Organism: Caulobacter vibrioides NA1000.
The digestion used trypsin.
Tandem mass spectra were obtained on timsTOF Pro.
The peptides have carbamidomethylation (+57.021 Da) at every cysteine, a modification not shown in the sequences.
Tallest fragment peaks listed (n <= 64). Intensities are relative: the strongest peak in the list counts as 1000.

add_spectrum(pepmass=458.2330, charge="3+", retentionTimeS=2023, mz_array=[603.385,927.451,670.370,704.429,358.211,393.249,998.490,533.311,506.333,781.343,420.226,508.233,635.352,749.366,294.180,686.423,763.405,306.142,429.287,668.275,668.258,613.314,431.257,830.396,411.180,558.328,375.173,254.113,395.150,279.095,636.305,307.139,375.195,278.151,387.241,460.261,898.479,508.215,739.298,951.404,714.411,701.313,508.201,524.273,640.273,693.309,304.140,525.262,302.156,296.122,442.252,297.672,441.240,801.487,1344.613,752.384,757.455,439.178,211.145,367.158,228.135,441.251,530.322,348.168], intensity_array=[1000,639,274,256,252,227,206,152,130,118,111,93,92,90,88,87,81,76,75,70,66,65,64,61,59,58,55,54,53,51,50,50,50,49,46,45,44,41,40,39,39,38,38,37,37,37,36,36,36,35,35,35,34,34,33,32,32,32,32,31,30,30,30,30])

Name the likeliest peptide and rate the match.
FGGLAPCHLCLK, probability 99%

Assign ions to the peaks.
927.451 -> y(7), 670.370 -> y(5), 998.490 -> y(8), 533.311 -> y(4), 781.343 -> int(PCHLCL), 420.226 -> y(3), 508.233 -> int(PCHL), 613.314 -> y(11)^2, 830.396 -> y(6), 411.180 -> int(CHL), 395.150 -> int(PCH), 228.135 -> int(GGL)
Probable co-eluting peptide: DPTPLFVK (2+), giving 393.249 -> y(3), 506.333 -> y(4), 524.273 -> b(5), 603.385 -> y(5), 704.429 -> y(6), 801.487 -> y(7)